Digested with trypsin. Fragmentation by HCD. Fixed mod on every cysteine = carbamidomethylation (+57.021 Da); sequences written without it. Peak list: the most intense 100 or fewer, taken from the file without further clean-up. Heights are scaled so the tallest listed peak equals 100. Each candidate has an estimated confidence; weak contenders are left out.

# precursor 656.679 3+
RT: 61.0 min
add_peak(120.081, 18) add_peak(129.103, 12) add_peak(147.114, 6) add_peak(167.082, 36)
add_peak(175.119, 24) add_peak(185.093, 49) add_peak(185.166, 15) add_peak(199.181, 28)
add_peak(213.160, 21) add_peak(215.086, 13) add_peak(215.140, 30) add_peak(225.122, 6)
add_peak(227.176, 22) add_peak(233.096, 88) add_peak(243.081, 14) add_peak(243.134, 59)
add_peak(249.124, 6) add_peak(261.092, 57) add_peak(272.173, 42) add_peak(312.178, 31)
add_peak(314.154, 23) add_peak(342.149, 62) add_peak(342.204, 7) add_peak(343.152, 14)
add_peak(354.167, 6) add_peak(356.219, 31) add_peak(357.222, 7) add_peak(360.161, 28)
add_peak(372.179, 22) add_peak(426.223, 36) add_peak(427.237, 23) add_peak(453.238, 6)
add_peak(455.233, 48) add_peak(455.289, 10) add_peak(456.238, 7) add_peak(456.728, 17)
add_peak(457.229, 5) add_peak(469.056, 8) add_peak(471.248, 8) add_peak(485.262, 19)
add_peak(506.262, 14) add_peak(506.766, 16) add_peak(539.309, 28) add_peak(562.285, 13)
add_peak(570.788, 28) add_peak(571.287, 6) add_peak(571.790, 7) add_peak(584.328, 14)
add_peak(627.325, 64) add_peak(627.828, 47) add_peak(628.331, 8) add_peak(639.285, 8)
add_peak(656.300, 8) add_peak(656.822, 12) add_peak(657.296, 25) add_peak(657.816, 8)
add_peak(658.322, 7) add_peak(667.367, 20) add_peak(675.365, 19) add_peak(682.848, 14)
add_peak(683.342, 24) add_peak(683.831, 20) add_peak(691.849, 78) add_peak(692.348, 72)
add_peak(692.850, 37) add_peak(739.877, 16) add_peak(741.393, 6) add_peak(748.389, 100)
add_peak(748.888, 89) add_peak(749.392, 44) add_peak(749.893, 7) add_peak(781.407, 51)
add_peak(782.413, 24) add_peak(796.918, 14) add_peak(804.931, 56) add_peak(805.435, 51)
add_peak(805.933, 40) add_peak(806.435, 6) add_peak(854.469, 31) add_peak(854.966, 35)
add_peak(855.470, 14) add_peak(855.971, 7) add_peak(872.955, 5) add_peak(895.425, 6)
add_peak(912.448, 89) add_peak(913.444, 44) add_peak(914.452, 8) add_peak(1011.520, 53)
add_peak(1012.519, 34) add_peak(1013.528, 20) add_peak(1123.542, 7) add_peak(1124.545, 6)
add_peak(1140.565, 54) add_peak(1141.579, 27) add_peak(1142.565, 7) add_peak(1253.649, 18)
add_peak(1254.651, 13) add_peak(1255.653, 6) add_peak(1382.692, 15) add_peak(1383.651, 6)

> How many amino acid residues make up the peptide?
Number of residues: 16.

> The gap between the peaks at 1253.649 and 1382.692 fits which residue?
The observed gap, 129.043, agrees with the residue mass of glutamate (E), 129.043.

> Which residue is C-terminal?
Arginine (R).

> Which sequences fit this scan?
EMVLLEIEVMNQLNHR - very high, 99%

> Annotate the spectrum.
* 175.119 = y1
* 185.166 = internal-VL-CO
* 199.181 = internal-LL-CO
* 213.160 = internal-VL
* 215.140 = internal-LE-CO
* 225.122 = internal-LE-H2O
* 227.176 = internal-LL
* 233.096 = a2
* 243.081 = b2-H2O
* 243.134 = internal-LE
* 261.092 = b2
* 312.178 = y2
* 342.149 = b3-H2O
* 342.204 = internal-IEV
* 343.152 = b3-H2O 13C
* 354.167 = internal-EIE-H2O
* 356.219 = internal-LLE
* 357.222 = internal-LLE 13C
* 360.161 = b3
* 372.179 = internal-EIE
* 426.223 = y3
* 455.233 = b4-H2O
* 455.289 = internal-VLLE
* 456.238 = b4-H2O 13C
* 456.728 = y7(2+)
* 457.229 = y7(2+) 13C
* 471.248 = internal-EIEV
* 485.262 = internal-LEIE
* 506.262 = y8(2+)
* 506.766 = y8(2+) 13C
* 539.309 = y4
* 570.788 = y9(2+)
* 571.287 = y9(2+) 13C
* 571.790 = y9(2+) 13C2
* 627.325 = y10(2+)
* 627.828 = y10(2+) 13C
* 628.331 = y10(2+) 13C2
* 667.367 = y5
* 682.848 = y11-H2O(2+)
* 683.342 = y11-NH3(2+)
* 691.849 = y11(2+)
* 692.348 = y11(2+) 13C
* 692.850 = y11(2+) 13C2
* 739.877 = y12-NH3(2+)
* 748.389 = y12(2+)
* 748.888 = y12(2+) 13C
* 749.392 = y12(2+) 13C2
* 749.893 = y12(2+) 13C3
* 781.407 = y6
* 782.413 = y6 13C
* 804.931 = y13(2+)
* 805.435 = y13(2+) 13C
* 805.933 = y13(2+) 13C2
* 806.435 = y13(2+) 13C3
* 854.469 = y14(2+)
* 854.966 = y14(2+) 13C
* 855.470 = y14(2+) 13C2
* 855.971 = y14(2+) 13C3
* 895.425 = y7-NH3
* 912.448 = y7
* 913.444 = y7 13C
* 914.452 = y7 13C2
* 1011.520 = y8
* 1012.519 = y8 13C
* 1013.528 = y8 13C2
* 1123.542 = y9-NH3
* 1124.545 = y9-NH3 13C
* 1140.565 = y9
* 1253.649 = y10
* 1254.651 = y10 13C
* 1255.653 = y10 13C2
* 1382.692 = y11

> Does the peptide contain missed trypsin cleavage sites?
Missed sites: 0.

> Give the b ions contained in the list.
b2 and b3.

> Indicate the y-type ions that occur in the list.
y1, y2, y3, y4, y5, y6, y7, y8, y9, y10, y11, y12, y13 and y14.